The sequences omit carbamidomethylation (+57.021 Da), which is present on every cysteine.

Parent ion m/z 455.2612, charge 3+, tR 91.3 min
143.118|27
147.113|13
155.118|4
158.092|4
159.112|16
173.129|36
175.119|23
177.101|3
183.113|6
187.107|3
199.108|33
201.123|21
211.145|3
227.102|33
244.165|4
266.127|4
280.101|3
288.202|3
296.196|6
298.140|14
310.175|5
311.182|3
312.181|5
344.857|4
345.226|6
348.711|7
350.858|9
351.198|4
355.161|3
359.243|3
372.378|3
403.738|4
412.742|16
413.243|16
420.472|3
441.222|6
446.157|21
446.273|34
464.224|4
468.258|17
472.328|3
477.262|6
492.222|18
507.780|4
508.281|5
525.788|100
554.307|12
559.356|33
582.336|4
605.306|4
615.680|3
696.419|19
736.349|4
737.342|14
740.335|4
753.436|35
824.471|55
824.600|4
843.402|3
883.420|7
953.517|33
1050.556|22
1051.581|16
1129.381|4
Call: LSLPEAGHLTGLR (high)
PTMs: none | Molecular formula: C60H102N18O18 | Calculated monoisotopic mass: 1362.7619 Da | Error: -0.1 ppm | From protein: Alpha/beta hydrolase (B9G79_16330, A0A1Z3NC16) | Taxon: Bdellovibrio bacteriovorus | Observed mass: 1362.762 Da | Stretches of unproven order: L1-S2
Fragment matches: 158.092: y1-NH3 | 173.129: a2 | 175.119: y1 | 183.113: b2-H2O | 199.108: internal PE-CO | 201.123: b2 | 211.145: internal LP | 227.102: internal PE | 266.127: internal AGH | 288.202: y2 | 296.196: b3-H2O | 298.140: internal PEA | 345.226: y3 | 348.711: y6(2+) | 350.858: y10(3+) | 355.161: internal PEAG | 403.738: y8-H2O(2+) | 412.742: y8(2+) | 413.243: y8(2+)+i | 446.273: y4 | 468.258: y9-H2O(2+) | 477.262: y9(2+) | 492.222: internal PEAGH | 525.788: y10(2+) | 559.356: y5 | 582.336: y11(2+) | 605.306: internal PEAGHL | 696.419: y6 | 753.436: y7 | 824.471: y8 | 953.517: y9

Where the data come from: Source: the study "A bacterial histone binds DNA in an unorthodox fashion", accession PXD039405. The study tests whether the histone-fold protein Bd0055 is an abundant chromatin component in the predatory bacterium Bdellovibrio bacteriovorus. Label-free proteomics was done on whole cell extracts of attack-phase cells and on sucrose-gradient fractions (soluble top fraction versus nucleoid fraction) to measure protein abundance and nucleoid enrichment. This deposit holds whole cell extract runs and top-fraction runs, each in duplicate. Recorded for this sample: organism: Bdellovibrio bacteriovorus; material: cells; extract: whole cell extract; method: Q Exactive, HCD, 120 min gradient. For digestion, trypsin was used. MS2 fragmentation method: HCD.